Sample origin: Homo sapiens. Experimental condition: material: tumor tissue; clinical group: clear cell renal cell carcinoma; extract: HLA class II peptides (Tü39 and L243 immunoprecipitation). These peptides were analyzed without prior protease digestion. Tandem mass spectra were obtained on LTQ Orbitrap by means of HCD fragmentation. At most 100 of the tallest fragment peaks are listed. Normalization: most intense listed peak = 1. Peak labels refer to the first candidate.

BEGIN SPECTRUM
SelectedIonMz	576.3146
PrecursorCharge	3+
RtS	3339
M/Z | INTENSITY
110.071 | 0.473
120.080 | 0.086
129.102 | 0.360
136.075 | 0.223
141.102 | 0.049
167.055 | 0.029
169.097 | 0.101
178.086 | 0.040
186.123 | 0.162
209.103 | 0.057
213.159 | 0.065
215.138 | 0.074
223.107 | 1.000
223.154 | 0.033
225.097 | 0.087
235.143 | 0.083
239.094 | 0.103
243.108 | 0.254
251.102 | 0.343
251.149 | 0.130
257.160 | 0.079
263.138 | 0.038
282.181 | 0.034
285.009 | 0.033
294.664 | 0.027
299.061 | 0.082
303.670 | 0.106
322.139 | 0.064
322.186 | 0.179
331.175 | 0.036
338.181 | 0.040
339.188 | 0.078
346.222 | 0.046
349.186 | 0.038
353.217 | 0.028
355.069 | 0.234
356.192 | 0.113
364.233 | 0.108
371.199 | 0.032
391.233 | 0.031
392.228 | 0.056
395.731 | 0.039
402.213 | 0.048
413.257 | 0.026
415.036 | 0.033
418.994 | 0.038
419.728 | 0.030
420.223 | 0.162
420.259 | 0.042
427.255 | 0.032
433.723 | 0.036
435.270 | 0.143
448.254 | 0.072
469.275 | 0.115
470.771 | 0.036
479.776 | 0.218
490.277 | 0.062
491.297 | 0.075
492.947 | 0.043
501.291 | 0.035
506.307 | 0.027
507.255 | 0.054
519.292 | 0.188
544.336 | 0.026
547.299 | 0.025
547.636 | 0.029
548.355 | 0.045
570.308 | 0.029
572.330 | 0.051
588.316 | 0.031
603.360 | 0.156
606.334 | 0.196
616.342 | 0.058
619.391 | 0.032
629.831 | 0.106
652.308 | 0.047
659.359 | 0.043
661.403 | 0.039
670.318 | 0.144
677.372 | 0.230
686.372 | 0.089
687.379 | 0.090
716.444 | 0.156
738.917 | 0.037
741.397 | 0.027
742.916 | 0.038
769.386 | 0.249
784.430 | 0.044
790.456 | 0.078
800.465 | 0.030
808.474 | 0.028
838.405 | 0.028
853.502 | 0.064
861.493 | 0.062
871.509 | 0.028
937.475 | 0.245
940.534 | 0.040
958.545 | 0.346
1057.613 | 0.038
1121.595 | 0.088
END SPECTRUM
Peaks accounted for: [(243.108, "y2 +HS"), (356.192, "y3 +I"), (469.275, "y4 +L"), (235.143, "y4 2+"), (606.334, "y5 +H"), (303.670, "y5 2+"), (677.372, "y6 +A"), (339.188, "y6 2+"), (790.456, "y7 +I"), (395.731, "y7 2+"), (861.493, "y8 +A"), (958.545, "y9 +P"), (479.776, "y9 2+"), (1057.613, "y10 +V"), (738.917, "y14 2+"), (492.947, "y14 3+"), (547.299, "y15 3+ +Y"), (251.102, "b2 +SY"), (322.139, "b3 +A"), (507.255, "b5 +GK"), (670.318, "b6 +Y"), (769.386, "b7 +V"), (433.723, "b8 2+ +P"), (937.475, "b9 +A"), (1121.595, "b11 +IA"), (629.831, "b12 2+ +H"), (686.372, "b13 2+ +L"), (742.916, "b14 2+ +I"), (225.097, "y2-H2O"), (338.181, "y3-H2O"), (294.664, "y5-H2O 2+"), (659.359, "y6-H2O"), (940.534, "y9-H2O"), (470.771, "y9-H2O 2+"), (652.308, "b6-H2O"), (223.107, "a2"), (570.308, "precursor-H2O 3+"), (141.102, "int(PA-CO)"), (169.097, "int(PA)"), (186.123, "int(GK)"), (209.103, "int(AH)"), (223.154, "int(HL-CO)"), (251.149, "int(HL)"), (257.160, "int(AGK)"), (263.138, "int(YV)"), (282.181, "int(PAI)"), (322.186, "int(IAH)"), (349.186, "int(GKY)"), (353.217, "int(PAIA)"), (364.233, "int(HLI)"), (391.233, "int(KYV)"), (420.223, "int(YAGK)"), (435.270, "int(IAHL)"), (448.254, "int(GKYV)"), (490.277, "int(PAIAH)"), (501.291, "int(HLIH)"), (603.360, "int(PAIAHL)"), (110.071, "imm(H)"), (136.075, "imm(Y)"), (547.636, "y15 3+ iso1")]
Likeliest peptide: SYAGKYVPAIAHLIHS, 99%
Calculated monoisotopic mass: 1725.9202 Da; Error: +1.0 ppm; Share of listed intensity explained: 74%; Backbone bonds with an ion: 13 of 15; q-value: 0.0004; Protein: Probable serine carboxypeptidase CPVL (CPVL, Q9H3G5); Position in protein: 204-219; Neutral mass: 1725.922 Da; Residues the ladder does not order: G4-K5, H15-S16